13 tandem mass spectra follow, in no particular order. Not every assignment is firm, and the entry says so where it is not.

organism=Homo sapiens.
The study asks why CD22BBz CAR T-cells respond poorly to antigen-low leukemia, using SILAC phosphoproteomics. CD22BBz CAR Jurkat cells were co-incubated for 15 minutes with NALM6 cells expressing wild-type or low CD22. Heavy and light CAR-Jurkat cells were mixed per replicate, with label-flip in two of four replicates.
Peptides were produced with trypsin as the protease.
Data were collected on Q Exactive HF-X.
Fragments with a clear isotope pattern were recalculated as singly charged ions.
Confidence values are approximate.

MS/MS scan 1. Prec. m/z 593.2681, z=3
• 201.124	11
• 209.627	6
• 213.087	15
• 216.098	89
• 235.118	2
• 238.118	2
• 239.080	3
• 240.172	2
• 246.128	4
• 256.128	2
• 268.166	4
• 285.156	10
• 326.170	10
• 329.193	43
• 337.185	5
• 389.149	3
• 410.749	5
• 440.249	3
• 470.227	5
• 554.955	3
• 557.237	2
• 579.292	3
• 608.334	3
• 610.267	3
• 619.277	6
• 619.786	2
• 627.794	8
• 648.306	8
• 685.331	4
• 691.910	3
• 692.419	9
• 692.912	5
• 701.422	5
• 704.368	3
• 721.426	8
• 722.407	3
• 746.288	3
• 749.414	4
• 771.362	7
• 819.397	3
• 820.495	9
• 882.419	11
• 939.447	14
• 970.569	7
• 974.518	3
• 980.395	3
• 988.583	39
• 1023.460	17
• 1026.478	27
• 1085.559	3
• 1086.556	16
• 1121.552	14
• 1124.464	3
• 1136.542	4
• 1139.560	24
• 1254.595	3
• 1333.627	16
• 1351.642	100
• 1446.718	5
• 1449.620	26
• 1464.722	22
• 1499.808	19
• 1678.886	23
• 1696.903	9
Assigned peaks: internal LS at 201.124, internal PD at 213.087, b2 at 216.098, internal PH at 235.118, internal LPD at 326.170, y3 at 329.193, y9-H3PO4++ at 470.227, y5 at 579.292, y11-H2O++ at 610.267, y11++ at 619.277, y12-H3PO4++ at 627.794, y6-H3PO4 at 648.306, y6 at 746.288, y8-H3PO4 at 882.419, y9-H3PO4 at 939.447, y8 at 980.395, y10-H3PO4 at 1026.478, y10 at 1124.464, y11-H3PO4 at 1139.560, y12-H3PO4 at 1254.595, b13-H3PO4 at 1351.642, b13 at 1449.620, y14-H3PO4 at 1464.722
First choice: SQLPDLSGPHS(+79.97)YSPGR - 0.65; alternatively SQLPDLSGPHSYS(+79.97)PGR - 0.35

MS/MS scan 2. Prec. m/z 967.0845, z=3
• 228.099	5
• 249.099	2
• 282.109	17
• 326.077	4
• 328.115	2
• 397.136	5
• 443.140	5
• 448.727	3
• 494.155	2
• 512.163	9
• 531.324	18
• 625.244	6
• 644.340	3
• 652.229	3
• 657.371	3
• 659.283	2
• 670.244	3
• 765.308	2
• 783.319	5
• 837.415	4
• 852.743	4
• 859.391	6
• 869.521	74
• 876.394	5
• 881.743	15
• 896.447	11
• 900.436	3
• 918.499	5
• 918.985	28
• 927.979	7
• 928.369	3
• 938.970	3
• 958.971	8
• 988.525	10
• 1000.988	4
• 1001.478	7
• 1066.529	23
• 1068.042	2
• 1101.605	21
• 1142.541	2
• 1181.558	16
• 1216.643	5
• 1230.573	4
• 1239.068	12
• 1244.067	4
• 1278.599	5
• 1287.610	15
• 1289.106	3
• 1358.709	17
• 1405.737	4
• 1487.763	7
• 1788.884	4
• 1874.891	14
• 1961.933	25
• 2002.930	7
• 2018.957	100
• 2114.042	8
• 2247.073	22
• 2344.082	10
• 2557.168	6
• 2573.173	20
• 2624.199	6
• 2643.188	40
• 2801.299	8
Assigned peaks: b3-H3PO4 at 228.099, b3 at 326.077, internal PDD at 328.115, internal PDDD at 443.140, y11++ at 644.340, b7-H3PO4 at 670.244, b8-H3PO4 at 783.319, y14++ at 837.415, y8 at 988.525, y18-H2O++ at 1000.988, y18-NH3++ at 1001.478, y19++ at 1066.529, y9 at 1101.605, y21++ at 1181.558, y10 at 1216.643, y22-NH3++ at 1230.573, y22++ at 1239.068, y23-H2O++ at 1278.599, y23++ at 1287.610, y12 at 1358.709, y13 at 1487.763, y16 at 1874.891, y17 at 1961.933, y18 at 2018.957, y19-H2O at 2114.042, y20 at 2247.073, y21-H2O at 2344.082, y23-NH3 at 2557.168, y24-H3PO4 at 2643.188
First choice: SAS(+79.97)PDDDLGSSNWEAADLGNEERKQK - 0.60; alternatively S(+79.97)ASPDDDLGSSNWEAADLGNEERKQK - 0.35

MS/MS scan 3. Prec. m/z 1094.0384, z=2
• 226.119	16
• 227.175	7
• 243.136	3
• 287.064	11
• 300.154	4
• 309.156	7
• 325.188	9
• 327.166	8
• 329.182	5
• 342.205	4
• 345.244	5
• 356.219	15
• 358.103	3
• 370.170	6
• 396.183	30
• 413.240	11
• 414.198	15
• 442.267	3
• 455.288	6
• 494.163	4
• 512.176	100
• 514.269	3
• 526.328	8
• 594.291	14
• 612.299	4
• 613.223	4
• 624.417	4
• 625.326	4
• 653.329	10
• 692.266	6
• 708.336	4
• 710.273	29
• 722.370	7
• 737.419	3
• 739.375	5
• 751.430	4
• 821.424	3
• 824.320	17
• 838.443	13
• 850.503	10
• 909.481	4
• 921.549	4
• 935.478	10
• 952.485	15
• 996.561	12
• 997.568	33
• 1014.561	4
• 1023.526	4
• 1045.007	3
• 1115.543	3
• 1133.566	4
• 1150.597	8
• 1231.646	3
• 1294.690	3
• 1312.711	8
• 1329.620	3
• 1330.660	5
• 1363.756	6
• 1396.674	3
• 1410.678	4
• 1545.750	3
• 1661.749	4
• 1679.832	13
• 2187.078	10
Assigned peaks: internal PQ at 226.119, b2 at 227.175, internal IE at 243.136, y2 at 287.064, internal EVA at 300.154, internal PQV at 325.188, internal TPGA at 327.166, internal IEV at 342.205, b3 at 356.219, y3 at 358.103, internal IEVA at 413.240, y5-H3PO4 at 414.198, b4 at 455.288, y5-H2O at 494.163, y5 at 512.176, b5 at 526.328, y7-H3PO4 at 612.299, y6 at 613.223, y7-H2O at 692.266, y7 at 710.273, b7 at 751.430, y8 at 824.320, b8 at 850.503, b9 at 921.549, b13 at 1363.756, y16 at 1661.749, parent at 2187.078
First choice: IIEVAPQVATQNVNPTPGAT(+79.97)S - 0.55; alternatively IIEVAPQVATQNVNPTPGATS(+79.97) - 0.40

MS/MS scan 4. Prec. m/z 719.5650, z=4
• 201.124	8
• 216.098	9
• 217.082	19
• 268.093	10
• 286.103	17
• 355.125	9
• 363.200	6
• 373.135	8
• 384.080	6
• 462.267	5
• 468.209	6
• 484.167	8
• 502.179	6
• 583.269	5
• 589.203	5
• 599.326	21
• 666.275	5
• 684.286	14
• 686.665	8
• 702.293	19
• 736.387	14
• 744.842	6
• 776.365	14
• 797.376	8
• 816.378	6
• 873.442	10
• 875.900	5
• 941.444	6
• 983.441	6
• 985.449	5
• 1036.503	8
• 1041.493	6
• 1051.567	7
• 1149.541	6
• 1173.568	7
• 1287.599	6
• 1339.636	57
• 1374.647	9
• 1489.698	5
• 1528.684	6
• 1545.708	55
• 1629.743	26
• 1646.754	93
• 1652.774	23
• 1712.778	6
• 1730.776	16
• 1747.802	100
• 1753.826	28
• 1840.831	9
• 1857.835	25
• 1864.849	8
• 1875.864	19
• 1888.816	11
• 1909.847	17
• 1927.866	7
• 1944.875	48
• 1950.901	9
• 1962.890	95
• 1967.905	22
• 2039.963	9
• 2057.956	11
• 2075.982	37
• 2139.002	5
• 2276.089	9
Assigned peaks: internal SL at 201.124, internal SQ at 216.098, b2 at 217.082, b3-H3PO4 at 286.103, y3 at 363.200, b4-H3PO4 at 373.135, b3 at 384.080, y4 at 462.267, b5-H3PO4 at 502.179, y15+++ at 583.269, b6-H3PO4 at 589.203, y5 at 599.326, b7-H3PO4 at 702.293, y6 at 736.387, y12++ at 744.842, y7 at 873.442, y8 at 1036.503, y9 at 1173.568, y10 at 1287.599, y11 at 1374.647, y13-NH3 at 1528.684, y13 at 1545.708, y14-NH3 at 1629.743, y14 at 1646.754, y15-NH3 at 1730.776, y15 at 1747.802, y16-H2O at 1857.835, y16 at 1875.864, y17-H2O at 1944.875, y17 at 1962.890, y18-H2O at 2057.956, y18 at 2075.982, y20 at 2276.089
First choice: SES(+79.97)SESLLSQTTGNSNHYHHHVTSR - 0.85
PTMs: phosphorylation on S3
Share of listed intensity explained: 68%

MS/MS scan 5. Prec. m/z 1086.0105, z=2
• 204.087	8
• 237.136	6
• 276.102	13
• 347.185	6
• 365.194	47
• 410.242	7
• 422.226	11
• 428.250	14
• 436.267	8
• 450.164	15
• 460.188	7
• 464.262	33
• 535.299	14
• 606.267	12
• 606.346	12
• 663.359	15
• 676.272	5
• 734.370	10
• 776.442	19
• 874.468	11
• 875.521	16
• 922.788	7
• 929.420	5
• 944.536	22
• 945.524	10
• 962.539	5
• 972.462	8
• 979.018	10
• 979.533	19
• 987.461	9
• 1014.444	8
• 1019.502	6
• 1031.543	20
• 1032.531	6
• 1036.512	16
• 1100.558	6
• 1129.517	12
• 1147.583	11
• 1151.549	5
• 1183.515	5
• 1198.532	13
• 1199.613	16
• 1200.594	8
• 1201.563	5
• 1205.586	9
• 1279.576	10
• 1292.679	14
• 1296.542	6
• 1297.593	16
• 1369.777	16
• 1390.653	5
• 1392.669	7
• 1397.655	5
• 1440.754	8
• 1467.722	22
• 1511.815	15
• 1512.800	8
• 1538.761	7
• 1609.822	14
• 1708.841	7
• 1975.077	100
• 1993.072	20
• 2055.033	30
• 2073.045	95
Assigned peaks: b3-H2O at 347.185, b3 at 365.194, y4 at 422.226, a4 at 436.267, b4 at 464.262, b5 at 535.299, y6-H3PO4 at 606.267, b6 at 606.346, b7 at 663.359, y7-H3PO4 at 734.370, b8 at 776.442, b9 at 875.521, b10-H3PO4 at 944.536, y18++ at 972.462, y9-H2O at 1014.444, y10-H3PO4 at 1031.543, y10 at 1129.517, y11-H3PO4 at 1198.532, y12-H3PO4 at 1297.593, y14-H3PO4 at 1467.722, y15-H3PO4 at 1538.761, y17-H3PO4 at 1708.841
First choice: LNHVAAGLVS(+79.97)PSLKS(+79.97)DTSSK - 0.80; alternatively LNHVAAGLVS(+79.97)PSLKSDTSS(+79.97)K - 0.05

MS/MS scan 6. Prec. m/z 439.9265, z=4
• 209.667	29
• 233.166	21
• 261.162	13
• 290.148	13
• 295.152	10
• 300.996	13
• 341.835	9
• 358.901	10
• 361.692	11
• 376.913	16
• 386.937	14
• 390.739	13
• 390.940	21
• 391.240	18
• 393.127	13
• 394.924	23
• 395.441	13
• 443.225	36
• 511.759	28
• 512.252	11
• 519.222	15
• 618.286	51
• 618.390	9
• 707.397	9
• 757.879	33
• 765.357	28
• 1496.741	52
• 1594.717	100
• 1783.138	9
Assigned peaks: y5++ at 361.692, b3-H3PO4 at 393.127, y6++ at 443.225, y7++ at 511.759
First choice: S(+79.97)RS(+79.97)PM(+15.99)HYMYRPR - 0.90
PTMs: phosphorylation on S1, phosphorylation on S3 and oxidation on M5
Share of listed intensity explained: 14%

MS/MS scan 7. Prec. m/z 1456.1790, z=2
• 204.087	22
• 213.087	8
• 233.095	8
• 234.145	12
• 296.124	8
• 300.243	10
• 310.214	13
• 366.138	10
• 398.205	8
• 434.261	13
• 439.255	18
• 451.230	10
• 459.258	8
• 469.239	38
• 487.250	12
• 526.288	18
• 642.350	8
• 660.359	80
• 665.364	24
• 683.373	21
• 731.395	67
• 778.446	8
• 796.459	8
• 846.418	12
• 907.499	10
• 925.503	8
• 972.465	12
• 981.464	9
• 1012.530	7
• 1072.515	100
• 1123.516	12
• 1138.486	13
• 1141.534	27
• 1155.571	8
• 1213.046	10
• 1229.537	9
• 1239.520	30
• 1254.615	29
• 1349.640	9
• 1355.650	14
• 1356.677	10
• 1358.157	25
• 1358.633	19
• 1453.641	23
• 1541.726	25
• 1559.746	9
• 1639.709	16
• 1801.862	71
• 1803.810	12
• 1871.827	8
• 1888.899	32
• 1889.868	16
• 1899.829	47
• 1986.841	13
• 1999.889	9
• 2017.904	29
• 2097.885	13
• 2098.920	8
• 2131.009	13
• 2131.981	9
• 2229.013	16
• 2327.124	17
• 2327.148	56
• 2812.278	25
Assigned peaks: y2 at 234.145, internal PVI at 310.214, b5-H2O at 398.205, y4 at 434.261, internal PVIE at 439.255, a6 at 459.258, b6-H2O at 469.239, b6 at 487.250, internal PVIES at 526.288, y6-H2O at 642.350, y6 at 660.359, b8-H2O at 665.364, b8 at 683.373, y7 at 731.395, b9-H2O at 778.446, b9 at 796.459, y8 at 846.418, b10-H2O at 907.499, b10 at 925.503, b11 at 1012.530, y10 at 1072.515, y11-H3PO4 at 1141.534, y22++ at 1213.046, y11 at 1239.520, b13-H2O at 1254.615, y13-H3PO4 at 1355.650, y13 at 1453.641, b16-H2O at 1541.726, b16 at 1559.746, y15 at 1639.709, y17-H3PO4 at 1801.862, y18-H3PO4 at 1888.899, y17 at 1899.829, y18 at 1986.841, y19-H3PO4 at 2017.904, y19-H2O at 2097.885, y20-H3PO4 at 2131.009, y20 at 2229.013, y22-H3PO4 at 2327.124
First choice: SLGTGAPVIESPYGETIS(+79.97)PEDAPESISK - 0.99
PTMs: phosphorylation on S18
Share of listed intensity explained: 73%

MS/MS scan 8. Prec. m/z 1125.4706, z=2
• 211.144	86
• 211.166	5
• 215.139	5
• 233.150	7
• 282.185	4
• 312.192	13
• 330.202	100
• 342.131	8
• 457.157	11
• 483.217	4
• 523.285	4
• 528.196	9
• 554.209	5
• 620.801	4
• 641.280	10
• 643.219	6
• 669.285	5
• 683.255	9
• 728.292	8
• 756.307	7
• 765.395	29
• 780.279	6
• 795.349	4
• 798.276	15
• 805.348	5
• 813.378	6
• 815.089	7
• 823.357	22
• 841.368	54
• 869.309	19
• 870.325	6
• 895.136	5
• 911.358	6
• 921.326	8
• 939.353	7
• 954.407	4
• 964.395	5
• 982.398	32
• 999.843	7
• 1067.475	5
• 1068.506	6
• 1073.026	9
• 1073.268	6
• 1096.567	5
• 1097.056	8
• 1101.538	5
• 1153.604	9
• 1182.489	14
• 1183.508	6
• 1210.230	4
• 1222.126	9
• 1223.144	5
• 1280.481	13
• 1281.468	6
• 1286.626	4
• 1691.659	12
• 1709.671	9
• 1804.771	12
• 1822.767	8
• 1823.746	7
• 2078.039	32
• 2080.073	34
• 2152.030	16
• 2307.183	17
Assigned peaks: y2-H2O at 215.139, y2 at 233.150, y3-H2O at 312.192, y3 at 330.202, internal PED at 342.131, internal EDPD at 457.157, internal PDEDA at 528.196, internal PEDPD at 554.209, internal PDEDAI at 641.280, internal PEDPDE at 683.255, b9-H3PO4 at 728.292, b10-H3PO4 at 841.368, b10-H2O at 921.326, b10 at 939.353, b12-H3PO4 at 1067.475, b13-H3PO4 at 1182.489, b13 at 1280.481, b18-H3PO4 at 1709.671, b19-H3PO4 at 1822.767
First choice: ATGEGGAS(+79.97)DLPEDPDEDAIPIT - 0.85
PTMs: phosphorylation on S8
Share of listed intensity explained: 37%

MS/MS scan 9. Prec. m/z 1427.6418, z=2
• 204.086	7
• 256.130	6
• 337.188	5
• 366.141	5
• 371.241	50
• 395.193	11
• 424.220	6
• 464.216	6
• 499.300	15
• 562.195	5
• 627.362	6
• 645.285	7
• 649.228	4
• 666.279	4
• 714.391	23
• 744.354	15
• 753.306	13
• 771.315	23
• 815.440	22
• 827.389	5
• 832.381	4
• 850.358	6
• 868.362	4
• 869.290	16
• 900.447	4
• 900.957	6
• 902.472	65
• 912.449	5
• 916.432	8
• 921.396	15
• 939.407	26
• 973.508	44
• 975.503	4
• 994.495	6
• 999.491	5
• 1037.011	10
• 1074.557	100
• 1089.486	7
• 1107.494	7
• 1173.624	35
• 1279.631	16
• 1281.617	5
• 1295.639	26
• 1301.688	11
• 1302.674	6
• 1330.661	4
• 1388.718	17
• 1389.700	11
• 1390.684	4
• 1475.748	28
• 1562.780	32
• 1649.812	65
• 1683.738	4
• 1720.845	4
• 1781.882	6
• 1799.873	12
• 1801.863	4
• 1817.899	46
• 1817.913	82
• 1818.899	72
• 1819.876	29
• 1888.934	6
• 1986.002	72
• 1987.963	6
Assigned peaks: internal SPA at 256.130, internal PAPA at 337.188, y3 at 371.241, b4-H3PO4 at 395.193, internal PAPAS at 424.220, y4 at 499.300, b5-H2O at 562.195, y5 at 627.362, b6-H2O at 649.228, y6 at 714.391, b8-H3PO4 at 771.315, y7 at 815.440, b9-H3PO4 at 868.362, b8 at 869.290, y18-H2O++ at 900.447, y18-H2O++ isotope at 900.957, y8 at 902.472, b10-H3PO4 at 939.407, y9 at 973.508, y21++ at 1037.011, y10 at 1074.557, b12-H3PO4 at 1107.494, y11 at 1173.624, y12 at 1301.688, y13 at 1388.718, y14 at 1475.748, y15 at 1562.780, y16 at 1649.812, y17 at 1720.845, y18 at 1817.899, y18 isotope at 1818.899, y19 at 1888.934, y20 at 1986.002
First choice: (-17.03)-QLS(+79.97)TSSDSPAPASSSSQVTASTSQQPVR - 0.45; alternatively (-17.03)-QLST(+79.97)SSDSPAPASSSSQVTASTSQQPVR - 0.20; alternatively (-17.03)-QLSTS(+79.97)SDSPAPASSSSQVTASTSQQPVR - 0.20; alternatively (-17.03)-QLSTSS(+79.97)DSPAPASSSSQVTASTSQQPVR - 0.10

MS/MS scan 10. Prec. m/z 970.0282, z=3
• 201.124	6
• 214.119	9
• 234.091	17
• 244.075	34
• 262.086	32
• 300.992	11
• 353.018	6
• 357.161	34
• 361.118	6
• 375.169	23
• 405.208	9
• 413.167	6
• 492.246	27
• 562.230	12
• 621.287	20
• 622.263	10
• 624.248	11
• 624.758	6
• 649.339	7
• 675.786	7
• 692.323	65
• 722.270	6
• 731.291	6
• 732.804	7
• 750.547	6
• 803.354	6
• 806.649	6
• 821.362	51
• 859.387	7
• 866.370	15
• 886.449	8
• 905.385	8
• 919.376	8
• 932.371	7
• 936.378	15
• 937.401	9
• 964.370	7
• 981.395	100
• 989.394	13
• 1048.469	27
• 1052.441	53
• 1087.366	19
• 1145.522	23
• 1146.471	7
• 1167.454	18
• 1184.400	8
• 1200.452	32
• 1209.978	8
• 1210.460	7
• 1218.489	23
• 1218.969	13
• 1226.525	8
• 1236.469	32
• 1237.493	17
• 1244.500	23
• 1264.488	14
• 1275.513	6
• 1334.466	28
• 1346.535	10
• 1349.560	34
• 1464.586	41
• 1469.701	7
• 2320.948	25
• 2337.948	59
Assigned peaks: a2 at 234.091, b2-H2O at 244.075, b2 at 262.086, b3-H2O at 357.161, internal AC(+57.02)E at 361.118, b3 at 375.169, y3 at 405.208, y4 at 492.246, y5 at 621.287, b11-H3PO4++ at 624.758, y6 at 692.323, b12-H2O++ at 722.270, y13-H3PO4++ at 732.804, y7-H2O at 803.354, y7 at 821.362, b8-H3PO4 at 936.378, parent-NH3+++ at 964.370, y8 at 981.395, y9 at 1052.441, y10 at 1167.454, b10-H2O at 1200.452, y21-H3PO4++ at 1218.489, y11-H3PO4 at 1236.469, y11 at 1334.466, b11 at 1346.535, y12-H3PO4 at 1349.560, y13-H3PO4 at 1464.586
First choice: C(+57.02)TLPEHES(+79.97)PSQDIS(+79.97)DAC(+57.02)EAESTER - 0.98
PTMs: carbamidomethylation on C1, phosphorylation on S8, phosphorylation on S14 and carbamidomethylation on C17
Share of listed intensity explained: 62%

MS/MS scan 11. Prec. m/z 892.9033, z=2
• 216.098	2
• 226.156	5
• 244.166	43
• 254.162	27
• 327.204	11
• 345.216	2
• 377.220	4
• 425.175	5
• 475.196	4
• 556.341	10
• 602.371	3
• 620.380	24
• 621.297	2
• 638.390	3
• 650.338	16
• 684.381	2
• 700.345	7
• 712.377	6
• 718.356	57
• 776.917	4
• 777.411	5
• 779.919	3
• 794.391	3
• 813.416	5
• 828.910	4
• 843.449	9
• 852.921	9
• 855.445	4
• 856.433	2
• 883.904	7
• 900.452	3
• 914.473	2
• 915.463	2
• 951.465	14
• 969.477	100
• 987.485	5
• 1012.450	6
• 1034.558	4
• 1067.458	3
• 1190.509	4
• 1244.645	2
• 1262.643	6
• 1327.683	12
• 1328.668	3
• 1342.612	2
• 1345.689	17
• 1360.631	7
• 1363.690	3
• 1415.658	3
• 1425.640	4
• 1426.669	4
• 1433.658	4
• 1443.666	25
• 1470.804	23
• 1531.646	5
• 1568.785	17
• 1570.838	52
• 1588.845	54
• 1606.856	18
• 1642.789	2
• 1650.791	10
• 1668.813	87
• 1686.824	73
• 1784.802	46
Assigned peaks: y2-H2O at 226.156, y2 at 244.166, b2 at 254.162, y3-H3PO4 at 327.204, y3 at 425.175, internal PPVT(+79.97) at 475.196, y6-H3PO4 at 620.380, y5 at 621.297, a7 at 684.381, y6-H2O at 700.345, b7 at 712.377, y6 at 718.356, b8 at 813.416, parent-H2O++ at 883.904, b9 at 900.452, b10-H3PO4 at 969.477, b10 at 1067.458, b13-H3PO4 at 1262.643, b13-H2O at 1342.612, b13 at 1360.631, y14-H3PO4 at 1433.658, b14-H3PO4 at 1443.666, y14 at 1531.646, parent at 1784.802
First choice: RPGNSTVTSS(+79.97)PPVT(+79.97)PK - 0.98
PTMs: phosphorylation on S10 and phosphorylation on T14
Share of listed intensity explained: 44%

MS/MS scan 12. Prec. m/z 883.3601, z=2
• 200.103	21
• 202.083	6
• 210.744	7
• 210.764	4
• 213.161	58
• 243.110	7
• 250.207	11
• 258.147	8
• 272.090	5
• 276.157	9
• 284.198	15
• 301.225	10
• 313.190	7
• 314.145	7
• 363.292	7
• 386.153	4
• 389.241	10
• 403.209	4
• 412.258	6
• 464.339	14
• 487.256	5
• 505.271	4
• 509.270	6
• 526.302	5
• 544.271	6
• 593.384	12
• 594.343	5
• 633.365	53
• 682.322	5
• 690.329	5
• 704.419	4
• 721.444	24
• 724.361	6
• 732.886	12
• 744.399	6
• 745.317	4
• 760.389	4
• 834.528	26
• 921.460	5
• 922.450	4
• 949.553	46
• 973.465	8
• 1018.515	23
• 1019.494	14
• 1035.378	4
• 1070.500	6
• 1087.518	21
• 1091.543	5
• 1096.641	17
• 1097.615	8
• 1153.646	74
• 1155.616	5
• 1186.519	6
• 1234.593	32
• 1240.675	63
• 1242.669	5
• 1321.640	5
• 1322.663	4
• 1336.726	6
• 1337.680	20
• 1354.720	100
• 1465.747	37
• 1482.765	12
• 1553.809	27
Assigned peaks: y2-H2O at 258.147, b3-H2O at 272.090, y2 at 276.157, y3 at 389.241, y9-H3PO4++ at 544.271, y5 at 633.365, y6-NH3 at 744.399, y7 at 921.460, y8 at 1018.515, b10-H3PO4 at 1035.378, y9-H3PO4 at 1087.518, y10-H3PO4 at 1234.593, y11-H3PO4 at 1321.640
First choice: DSSGSFS(+79.97)PC(+57.02)QPFLEK - 0.99
PTMs: phosphorylation on S7 and carbamidomethylation on C9
Share of listed intensity explained: 19%

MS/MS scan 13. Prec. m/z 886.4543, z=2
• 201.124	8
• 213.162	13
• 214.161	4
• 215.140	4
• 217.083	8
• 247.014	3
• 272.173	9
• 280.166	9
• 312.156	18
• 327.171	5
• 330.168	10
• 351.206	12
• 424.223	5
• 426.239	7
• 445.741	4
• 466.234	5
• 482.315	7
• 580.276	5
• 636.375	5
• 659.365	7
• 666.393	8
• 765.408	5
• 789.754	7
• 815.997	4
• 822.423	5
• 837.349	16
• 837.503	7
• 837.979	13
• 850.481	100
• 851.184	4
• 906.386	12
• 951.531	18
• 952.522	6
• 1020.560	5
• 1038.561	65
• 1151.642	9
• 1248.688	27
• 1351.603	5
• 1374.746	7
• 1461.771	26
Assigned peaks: internal IS at 201.124, b2 at 213.162, y2 at 272.173, b5-H3PO4 at 426.239, internal PSPSP at 466.234, y4 at 482.315, b7-H3PO4 at 636.375, y13-H3PO4++ at 659.365, y6 at 666.393, y8 at 850.481, y9 at 951.531, y10-H2O at 1020.560, y10 at 1038.561, y11 at 1151.642, y12 at 1248.688, y14-H3PO4 at 1374.746, y15-H3PO4 at 1461.771
First choice: IVSGS(+79.97)PISTPSPSPLPR - 0.98
PTMs: phosphorylation on S5
Share of listed intensity explained: 66%